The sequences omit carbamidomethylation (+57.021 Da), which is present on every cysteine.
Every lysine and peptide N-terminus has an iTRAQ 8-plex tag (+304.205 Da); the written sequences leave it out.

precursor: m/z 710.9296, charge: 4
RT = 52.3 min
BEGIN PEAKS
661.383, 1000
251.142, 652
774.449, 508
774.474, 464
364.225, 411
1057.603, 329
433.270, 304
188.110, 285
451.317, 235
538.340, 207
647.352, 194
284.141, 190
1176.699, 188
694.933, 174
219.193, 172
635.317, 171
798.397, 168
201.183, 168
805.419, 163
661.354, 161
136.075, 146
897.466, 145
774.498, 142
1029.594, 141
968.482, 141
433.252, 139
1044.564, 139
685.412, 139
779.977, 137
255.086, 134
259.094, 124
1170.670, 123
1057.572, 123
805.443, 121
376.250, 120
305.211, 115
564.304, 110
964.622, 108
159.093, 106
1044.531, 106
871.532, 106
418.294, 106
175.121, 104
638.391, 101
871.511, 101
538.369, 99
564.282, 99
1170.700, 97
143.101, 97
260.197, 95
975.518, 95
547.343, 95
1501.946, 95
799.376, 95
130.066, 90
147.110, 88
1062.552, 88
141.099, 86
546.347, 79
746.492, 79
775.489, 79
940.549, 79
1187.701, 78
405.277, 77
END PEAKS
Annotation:
ion	m/z
y1 +K	451.32
y2 +S	538.34
y3 +F	685.41
b1 +Q	433.27
b3 +VK	964.62
b5 +PD	1176.70
b6++ +V	638.39
b7++ +L	694.93
b8 +L	1501.95
b9++ +G	779.98
y11-H2O++	661.38
y13-H2O++	774.47
b11-NH3++	871.53
a1	405.28
intact tag	305.21
Match: QVKPDVLLGLSAVGGLFSK (confidence 0.99)
PTMs: only the fixed ones
Molecular formula: C110[13C]21H222N31[15N]3O34
Explained intensity: 32%
Bonds covered: 10 of 18
Further peaks fit a co-eluting peptide: IEEELGSVAVYAGANFR, 3+, precursor 710.37. Ions: y5 564.28, y6 635.32, b4 805.42, y9 968.48, b6 975.52, b7 1062.55

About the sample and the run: Sample origin: Arachis hypogaea. Experimental condition: run type: fraction series; material: shell; extract: high-pH reversed-phase peptide fraction; itraq channels: mixed treatment conditions. Cleavage enzyme: trypsin. The measurements were made on TripleTOF 5600.